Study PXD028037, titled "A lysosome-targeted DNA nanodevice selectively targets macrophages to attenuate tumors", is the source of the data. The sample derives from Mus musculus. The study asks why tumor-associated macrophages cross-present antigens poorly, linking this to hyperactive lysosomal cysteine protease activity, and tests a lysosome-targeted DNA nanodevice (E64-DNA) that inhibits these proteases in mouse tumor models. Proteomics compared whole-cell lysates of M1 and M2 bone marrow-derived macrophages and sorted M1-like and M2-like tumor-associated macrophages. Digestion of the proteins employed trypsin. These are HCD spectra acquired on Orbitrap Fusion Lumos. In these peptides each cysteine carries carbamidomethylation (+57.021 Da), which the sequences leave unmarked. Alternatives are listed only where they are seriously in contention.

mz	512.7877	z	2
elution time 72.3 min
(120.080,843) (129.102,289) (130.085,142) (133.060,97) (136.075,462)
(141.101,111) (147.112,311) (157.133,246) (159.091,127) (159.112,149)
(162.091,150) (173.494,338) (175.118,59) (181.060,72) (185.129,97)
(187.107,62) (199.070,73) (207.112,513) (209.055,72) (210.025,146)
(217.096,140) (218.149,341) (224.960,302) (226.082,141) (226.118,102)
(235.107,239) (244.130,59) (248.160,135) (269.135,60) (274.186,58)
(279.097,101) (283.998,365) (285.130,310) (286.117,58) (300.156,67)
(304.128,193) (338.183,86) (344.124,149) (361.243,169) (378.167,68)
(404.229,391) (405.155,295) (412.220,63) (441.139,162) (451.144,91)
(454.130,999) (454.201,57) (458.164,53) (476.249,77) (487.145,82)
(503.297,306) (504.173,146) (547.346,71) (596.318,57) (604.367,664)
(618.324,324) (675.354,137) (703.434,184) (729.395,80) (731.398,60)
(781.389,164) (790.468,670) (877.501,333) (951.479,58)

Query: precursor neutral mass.
Take the m/z, subtract 1.00728, multiply what remains by 2, and you get 1023.561 Da.

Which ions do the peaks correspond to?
{"y1 +K": 147.112, "y2 +T": 248.160, "y3 +I": 361.243, "y5 +SV": 547.346, "y6 +G": 604.367, "y7 +V": 703.434, "y8 +S": 790.468, "y9 +S": 877.501, "b2 +FS": 235.107, "y1-H2O": 129.102, "y1-NH3": 130.085, "b2-H2O": 217.096, "b3-H2O": 304.128, "a2": 207.112, "internal SVG-H2O": 226.118, "internal SVG": 244.130, "imm(F)": 120.080}

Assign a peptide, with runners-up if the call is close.
FSSVGSVITK (firm, 99%)

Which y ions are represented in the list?
y1, y2, y3, y5, y6, y7, y8 and y9.